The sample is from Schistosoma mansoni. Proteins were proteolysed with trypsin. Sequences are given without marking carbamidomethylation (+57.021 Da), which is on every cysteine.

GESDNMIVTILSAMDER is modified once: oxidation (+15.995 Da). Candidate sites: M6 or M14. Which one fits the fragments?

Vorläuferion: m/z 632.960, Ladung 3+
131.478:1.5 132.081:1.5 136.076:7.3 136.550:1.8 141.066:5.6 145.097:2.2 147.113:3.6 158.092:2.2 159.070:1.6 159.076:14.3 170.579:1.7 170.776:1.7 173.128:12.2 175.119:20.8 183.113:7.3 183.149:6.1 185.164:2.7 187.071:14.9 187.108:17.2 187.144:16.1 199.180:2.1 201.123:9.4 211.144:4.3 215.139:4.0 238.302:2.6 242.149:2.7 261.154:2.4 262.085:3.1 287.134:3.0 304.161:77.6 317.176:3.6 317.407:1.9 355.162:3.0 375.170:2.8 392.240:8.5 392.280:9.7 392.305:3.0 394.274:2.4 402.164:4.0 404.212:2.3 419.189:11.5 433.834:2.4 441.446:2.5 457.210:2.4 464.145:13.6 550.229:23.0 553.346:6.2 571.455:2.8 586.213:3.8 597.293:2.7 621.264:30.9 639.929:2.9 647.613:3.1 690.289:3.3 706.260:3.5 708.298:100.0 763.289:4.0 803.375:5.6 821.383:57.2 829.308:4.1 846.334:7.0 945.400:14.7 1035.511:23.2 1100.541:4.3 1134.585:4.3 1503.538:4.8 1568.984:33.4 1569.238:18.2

y(5) at 621.264, y(6) at 708.298 and y(7) at 821.383 can be explained by M6 but not by M14. The site is M6, and the peptide is written GESDNM(+15.99)IVTILSAMDER.

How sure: 99%
Annotated peaks:
* 158.092 = y(1)-NH3
* 159.076 = a(2)
* 173.128 = int(VT-CO)
* 175.119 = y(1)
* 183.113 = int(VT-H2O)
* 187.071 = b(2)
* 187.144 = int(TI-CO)
* 201.123 = int(VT)
* 215.139 = int(TI)
* 262.085 = int(NM(+15.99))
* 287.134 = y(2)-NH3
* 304.161 = y(2)
* 375.170 = int(NM(+15.99)I)
* 402.164 = y(3)-NH3
* 419.189 = y(3)
* 464.145 = int(SDNM(+15.99))
* 550.229 = y(4)
* 586.213 = b(6)-CH4SO
* 621.264 = y(5)
* 690.289 = y(6)-H2O
* 708.298 = y(6)
* 763.289 = b(7)
* 803.375 = y(7)-H2O
* 821.383 = y(7)
* 945.400 = b(9)-H2O
* 1035.511 = y(9)
* 1134.585 = y(10)